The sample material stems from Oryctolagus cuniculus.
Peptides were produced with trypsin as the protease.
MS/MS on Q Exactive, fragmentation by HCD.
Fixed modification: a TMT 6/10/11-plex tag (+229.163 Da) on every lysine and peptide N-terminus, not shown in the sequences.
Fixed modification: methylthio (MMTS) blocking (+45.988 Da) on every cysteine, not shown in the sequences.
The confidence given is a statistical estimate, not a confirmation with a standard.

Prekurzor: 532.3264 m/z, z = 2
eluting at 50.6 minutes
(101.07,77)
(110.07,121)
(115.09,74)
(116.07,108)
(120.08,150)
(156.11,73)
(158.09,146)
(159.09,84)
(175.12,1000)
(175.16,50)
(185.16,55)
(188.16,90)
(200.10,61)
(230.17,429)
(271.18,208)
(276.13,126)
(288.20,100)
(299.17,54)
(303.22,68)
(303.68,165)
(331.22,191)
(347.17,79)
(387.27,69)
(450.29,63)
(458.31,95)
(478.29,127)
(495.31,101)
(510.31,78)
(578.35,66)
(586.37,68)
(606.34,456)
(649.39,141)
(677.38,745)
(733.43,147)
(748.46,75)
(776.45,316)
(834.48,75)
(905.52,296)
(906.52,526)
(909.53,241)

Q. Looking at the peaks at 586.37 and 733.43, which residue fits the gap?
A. Delta = 147.06; match: phenylalanine (F) (residue mass 147.07).

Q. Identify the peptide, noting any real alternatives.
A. TFQAVIR
Confidence: 0.99

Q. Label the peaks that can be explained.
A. imm. Q = 101.07, imm. F = 120.08, y1-NH3 = 158.09, y1 = 175.12, QA internal = 200.10, tag ion = 230.17, y2-NH3 = 271.18, FQ internal = 276.13, y2 = 288.20, QAV internal = 299.17, a1 = 303.22, b1 = 331.22, FQA internal = 347.17, y3 = 387.27, a2 = 450.29, y4 = 458.31, b2 = 478.29, a3 = 578.35, y5 = 586.37, b3 = 606.34, a4 = 649.39, b4 = 677.38, y6 = 733.43, a5 = 748.46, b5 = 776.45

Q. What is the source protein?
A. Cytoplasmic aconitate hydratase (ACO1, Q01059), residues 858 to 864.

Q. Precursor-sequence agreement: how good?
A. Error in ppm: -0.6 (calculated m/z 532.3267).

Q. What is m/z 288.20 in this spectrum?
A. The m/z 288.20 peak is y2, meaning the last 2 residues (IR), charge 1+.

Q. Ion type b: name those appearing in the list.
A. b1, b2, b3, b4 and b5.